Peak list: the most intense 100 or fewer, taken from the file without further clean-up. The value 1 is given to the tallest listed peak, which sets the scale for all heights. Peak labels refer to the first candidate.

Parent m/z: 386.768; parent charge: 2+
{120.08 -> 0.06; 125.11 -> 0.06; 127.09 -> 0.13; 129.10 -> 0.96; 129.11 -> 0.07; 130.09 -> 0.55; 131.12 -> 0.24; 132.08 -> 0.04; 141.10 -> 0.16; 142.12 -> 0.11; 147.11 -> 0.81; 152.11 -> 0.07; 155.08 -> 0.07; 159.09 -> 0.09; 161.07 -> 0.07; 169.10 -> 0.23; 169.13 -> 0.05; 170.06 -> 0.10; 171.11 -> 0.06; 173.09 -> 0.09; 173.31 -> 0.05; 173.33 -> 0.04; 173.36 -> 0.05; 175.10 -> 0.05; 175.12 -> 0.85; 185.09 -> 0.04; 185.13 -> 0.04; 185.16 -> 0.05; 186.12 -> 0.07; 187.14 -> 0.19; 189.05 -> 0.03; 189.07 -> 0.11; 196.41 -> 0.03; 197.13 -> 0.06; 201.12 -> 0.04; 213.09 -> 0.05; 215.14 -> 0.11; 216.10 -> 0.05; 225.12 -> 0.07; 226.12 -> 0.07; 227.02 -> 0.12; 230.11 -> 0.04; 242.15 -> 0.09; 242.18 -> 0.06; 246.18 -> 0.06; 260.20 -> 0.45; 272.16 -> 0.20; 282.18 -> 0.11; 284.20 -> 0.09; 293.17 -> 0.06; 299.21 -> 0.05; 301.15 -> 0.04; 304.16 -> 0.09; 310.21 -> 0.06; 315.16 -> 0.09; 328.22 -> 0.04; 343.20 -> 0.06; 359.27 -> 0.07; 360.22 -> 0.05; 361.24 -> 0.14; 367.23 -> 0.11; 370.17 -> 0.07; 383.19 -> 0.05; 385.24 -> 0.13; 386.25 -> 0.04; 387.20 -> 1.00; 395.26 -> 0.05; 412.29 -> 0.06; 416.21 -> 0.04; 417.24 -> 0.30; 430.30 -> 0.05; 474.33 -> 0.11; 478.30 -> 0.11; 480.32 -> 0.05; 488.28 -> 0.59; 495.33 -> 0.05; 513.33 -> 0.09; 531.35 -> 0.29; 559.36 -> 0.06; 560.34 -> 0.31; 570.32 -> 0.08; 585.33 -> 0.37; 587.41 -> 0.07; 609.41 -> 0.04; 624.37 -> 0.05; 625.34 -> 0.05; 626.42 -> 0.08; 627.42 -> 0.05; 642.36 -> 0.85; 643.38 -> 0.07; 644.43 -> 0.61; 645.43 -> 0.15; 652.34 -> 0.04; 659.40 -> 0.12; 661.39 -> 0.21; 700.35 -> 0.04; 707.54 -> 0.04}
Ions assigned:
* 147.11 = y1
* 260.20 = y2
* 361.24 = y3
* 474.33 = y4
* 587.41 = y5
* 644.43 = y6
* 186.12 = b2
* 299.21 = b3
* 412.29 = b4
* 513.33 = b5
* 626.42 = b6
* 129.10 = y1-H2O
* 130.09 = y1-NH3
* 242.18 = y2-H2O
* 169.10 = b2-NH3
* 282.18 = b3-NH3
* 395.26 = b4-NH3
* 495.33 = b5-H2O
* 284.20 = int GLL
* 310.21 = int LLT-H2O
* 328.22 = int LLT
* 385.24 = int GLLT
* 386.25 = int GLLT M+1
* 627.42 = b6 M+1
* 645.43 = y6 M+1
Rank 1: KGLLTLK, probability 45%; else KGLLLTK, probability 30%
These differ by one swap of neighbours.
Neutral mass: 771.521 Da

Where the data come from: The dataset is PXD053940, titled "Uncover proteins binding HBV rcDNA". Biological source: Homo sapiens. Experimental condition: strain: HepG2-NTCP-K7; material: cell extract; time: 5 min; extract: streptavidin bead pull-down, urea elution. Proteins were cut into peptides with trypsin. Precursors were fragmented using HCD; instrument: Orbitrap Exploris 480.